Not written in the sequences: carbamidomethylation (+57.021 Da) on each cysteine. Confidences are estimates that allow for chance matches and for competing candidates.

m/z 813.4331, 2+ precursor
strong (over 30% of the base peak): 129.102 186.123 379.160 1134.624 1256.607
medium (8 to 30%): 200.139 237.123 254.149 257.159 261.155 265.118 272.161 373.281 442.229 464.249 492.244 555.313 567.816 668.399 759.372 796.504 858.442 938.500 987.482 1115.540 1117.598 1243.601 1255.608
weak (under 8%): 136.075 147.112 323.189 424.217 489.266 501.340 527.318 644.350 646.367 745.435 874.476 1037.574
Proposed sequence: TYNLPVGGHVVVENK [0.99]
Mass error: -3.5 ppm | Backbone bonds with an ion: 8 of 14 | Species: Bacteroides intestinalis | Residues the ladder does not order: T1-Y2, G7-V11, V12-E13
Matched peaks:
- 129.10: y1-18
- 136.08: Imm-Y
- 147.11: y1
- 237.12: a2
- 254.15: internal PVG
- 261.16: y2
- 265.12: b2
- 379.16: b3
- 442.23: internal VVEN
- 464.25: a4
- 489.27: y4
- 492.24: b4
- 567.82: y11^2
- 938.50: y9
- 1037.57: y10
- 1117.60: y11-17
- 1134.62: y11

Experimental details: Protease for the digest: trypsin. MS instrument: Orbitrap Exploris 480 | fragmentation: HCD.